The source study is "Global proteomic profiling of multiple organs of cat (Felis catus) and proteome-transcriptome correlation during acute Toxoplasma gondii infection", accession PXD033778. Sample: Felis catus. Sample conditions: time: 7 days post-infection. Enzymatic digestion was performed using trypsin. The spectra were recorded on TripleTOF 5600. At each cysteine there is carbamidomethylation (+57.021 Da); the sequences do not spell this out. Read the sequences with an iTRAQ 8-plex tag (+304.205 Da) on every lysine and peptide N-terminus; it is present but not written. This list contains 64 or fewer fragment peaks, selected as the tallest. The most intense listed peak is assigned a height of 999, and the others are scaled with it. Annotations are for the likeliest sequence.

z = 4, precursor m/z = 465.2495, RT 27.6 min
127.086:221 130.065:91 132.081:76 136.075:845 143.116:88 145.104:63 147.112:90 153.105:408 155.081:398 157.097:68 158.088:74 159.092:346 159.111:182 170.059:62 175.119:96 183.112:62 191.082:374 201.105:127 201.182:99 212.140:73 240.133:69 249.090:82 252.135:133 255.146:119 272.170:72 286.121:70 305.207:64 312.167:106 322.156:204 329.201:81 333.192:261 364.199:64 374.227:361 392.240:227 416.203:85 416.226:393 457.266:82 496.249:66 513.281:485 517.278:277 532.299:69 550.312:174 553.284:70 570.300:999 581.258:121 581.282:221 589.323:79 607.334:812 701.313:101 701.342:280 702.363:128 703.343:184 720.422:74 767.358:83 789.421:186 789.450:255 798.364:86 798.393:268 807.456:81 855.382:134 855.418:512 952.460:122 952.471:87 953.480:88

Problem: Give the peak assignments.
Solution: y(1) +R (175.119), y(2) +P (272.170), y(4) +SG (416.226), y(5) +P (513.281), y(6) +G (570.300), y(7) +M (701.342), y(8) +P (798.393), y(9) +G (855.418), y(10) +P (952.471), b(1) +S (392.240), b(3) +TG (550.312), b(4) +G (607.334), b(5) +I (720.422), b(6) +S (807.456), y(2)-NH3 (255.146), y(3)-NH3 (312.167), y(5)-NH3 (496.249), b(3)-H2O (532.299), b(4)-H2O (589.323), b(6)-H2O (789.450), internal PG-CO (127.086), internal PG (155.081), internal PGP (252.135), internal GPM (286.121), y(10) isotope (953.480)

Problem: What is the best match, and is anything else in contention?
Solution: {"STGGISVPGPMGPSGPR": "99%"}